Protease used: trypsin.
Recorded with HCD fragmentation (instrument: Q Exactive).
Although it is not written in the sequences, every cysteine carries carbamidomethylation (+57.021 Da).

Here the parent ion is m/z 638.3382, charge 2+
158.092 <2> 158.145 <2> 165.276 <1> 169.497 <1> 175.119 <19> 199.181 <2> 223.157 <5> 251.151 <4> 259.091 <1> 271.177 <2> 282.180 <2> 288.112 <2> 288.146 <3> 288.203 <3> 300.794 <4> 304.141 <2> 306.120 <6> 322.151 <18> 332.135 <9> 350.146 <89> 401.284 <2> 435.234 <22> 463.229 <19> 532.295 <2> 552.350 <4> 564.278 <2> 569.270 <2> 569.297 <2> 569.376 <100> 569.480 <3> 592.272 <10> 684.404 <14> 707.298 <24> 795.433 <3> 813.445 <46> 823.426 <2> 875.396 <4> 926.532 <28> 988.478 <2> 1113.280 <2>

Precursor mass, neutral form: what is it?
Multiplying (m/z − 1.00728) by 2 gives a neutral mass of 1274.662 Da.

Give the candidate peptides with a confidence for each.
- (-17.03)-QTHIEDPALIR, probability 99%

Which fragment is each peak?
  175.119 y1
  288.203 y2
  401.284 y3
  569.376 y5
  684.404 y6
  813.445 y7
  926.532 y8
  532.295 y9 2+
  350.146 b3
  463.229 b4
  592.272 b5
  707.298 b6
  875.396 b8
  988.478 b9
  158.092 y1-NH3
  271.177 y2-NH3
  552.350 y5-NH3
  795.433 y7-H2O
  332.135 b3-H2O
  322.151 a3
  435.234 a4
  564.278 a5
  223.157 int(HI-CO)
  251.151 int(HI)
  282.180 int(PAL)

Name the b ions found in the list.
b3, b4, b5, b6, b8 and b9.

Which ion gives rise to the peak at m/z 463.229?
m/z 463.229, ion b4, the first 4 residues (QTHI), charge 1+.